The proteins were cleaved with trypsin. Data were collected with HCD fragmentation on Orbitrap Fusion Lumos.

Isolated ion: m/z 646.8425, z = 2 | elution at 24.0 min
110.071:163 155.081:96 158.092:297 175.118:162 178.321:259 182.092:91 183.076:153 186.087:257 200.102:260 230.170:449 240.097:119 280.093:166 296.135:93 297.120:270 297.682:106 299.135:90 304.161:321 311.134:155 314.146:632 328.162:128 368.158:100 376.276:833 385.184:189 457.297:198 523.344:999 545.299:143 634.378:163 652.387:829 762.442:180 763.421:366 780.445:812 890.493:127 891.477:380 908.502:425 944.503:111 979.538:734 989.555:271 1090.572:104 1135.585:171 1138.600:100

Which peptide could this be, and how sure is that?
NAQAQQEFK[+229.1629] (99%)

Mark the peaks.
mz,ion
158.092,a2
186.087,b2
200.102,internal-AQ
230.170,tag ion
296.135,b3-H2O
297.120,b3-NH3
314.146,b3
328.162,internal-QAQ
368.158,b4-NH3
376.276,y1
385.184,b4
523.344,y2
545.299,y7-H2O^2
634.378,y3-H2O
652.387,y3
762.442,y4-H2O
763.421,y4-NH3
780.445,y4
890.493,y5-H2O
891.477,y5-NH3
908.502,y5
979.538,y6
1090.572,y7-NH3

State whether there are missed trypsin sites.
The peptide contains none.

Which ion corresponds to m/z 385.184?
It is b4 at m/z 385.184: the first 4 residues (NAQA), charge 1+.

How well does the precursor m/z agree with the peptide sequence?
The m/z calculates to 646.8435, so the error is -1.5 ppm.

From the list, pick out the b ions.
b2, b3 and b4.